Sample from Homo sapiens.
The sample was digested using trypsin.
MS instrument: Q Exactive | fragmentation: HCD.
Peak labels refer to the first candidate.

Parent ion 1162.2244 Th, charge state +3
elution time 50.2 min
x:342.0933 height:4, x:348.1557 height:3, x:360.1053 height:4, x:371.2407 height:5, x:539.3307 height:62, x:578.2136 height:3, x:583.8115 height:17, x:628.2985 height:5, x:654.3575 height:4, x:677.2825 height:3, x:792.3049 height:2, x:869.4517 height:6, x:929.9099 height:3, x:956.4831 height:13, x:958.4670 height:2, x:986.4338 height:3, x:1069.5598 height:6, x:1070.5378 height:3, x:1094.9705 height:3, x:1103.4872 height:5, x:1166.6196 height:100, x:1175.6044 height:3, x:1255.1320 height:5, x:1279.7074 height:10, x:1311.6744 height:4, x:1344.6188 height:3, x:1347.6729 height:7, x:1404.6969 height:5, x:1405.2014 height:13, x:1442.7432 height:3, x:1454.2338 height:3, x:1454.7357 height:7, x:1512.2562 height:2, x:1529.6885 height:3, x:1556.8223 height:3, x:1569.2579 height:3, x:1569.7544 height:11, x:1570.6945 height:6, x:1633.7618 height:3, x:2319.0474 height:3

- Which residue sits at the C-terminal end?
  Arginine, written R.

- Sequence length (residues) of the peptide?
  Peptide length = 30 residues.

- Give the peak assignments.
  1166.6196 is y11+, 539.3307 is y5+, 583.8115 is y11++, 956.4831 is y9+, 1405.2014 is y24++ 13C, 1279.7074 is y12+, 1454.7357 is y25++ 13C, 869.4517 is y8+, 1069.5598 is y10+, 1103.4872 is b18++, 1255.1320 is y21++, 628.2985 is int PLSSQD, 371.2407 is y3+, 1404.6969 is y24++, 342.0933 is int EN[Deamidated]D-H2O, 1311.6744 is y22++, 360.1053 is int EN[Deamidated]D, 654.3575 is y6+, 1454.2338 is y25++, 578.2136 is b5+, 2319.0474 is b19+, 1569.2579 is y27++, 677.2825 is b6+, 1094.9705 is b18-NH3++, 1556.8223 is y14+, 1633.7618 is y28++, 348.1557 is b3+, 792.3049 is b7+

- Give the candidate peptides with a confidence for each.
  AFEN[Deamidated]DVDALC[Carbamidomethyl]NLRDFFNYLPLSSQDPAPVR
Confidence: probable, 90%

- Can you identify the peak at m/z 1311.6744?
  Identity of m/z 1311.6744: y22++ - the last 22 residues (LCNLRDFFNYLPLSSQDPAPVR), charge 2+.